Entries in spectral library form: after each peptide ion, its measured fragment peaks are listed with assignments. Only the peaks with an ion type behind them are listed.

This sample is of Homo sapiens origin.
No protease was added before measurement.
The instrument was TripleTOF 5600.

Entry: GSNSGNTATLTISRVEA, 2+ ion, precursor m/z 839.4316
<peaks>
474.271 / 26.4 y4
561.298 / 80.7 y5
674.387 / 24.3 y6
775.425 / 67.8 y7
888.511 / 41.2 y8
989.562 / 100.0 y9
1060.604 / 90.2 y10
1161.654 / 77.0 y11
1275.701 / 40.2 y12
1332.716 / 40.6 y13
1419.748 / 24.3 y14
</peaks>
Estimated probability: 99%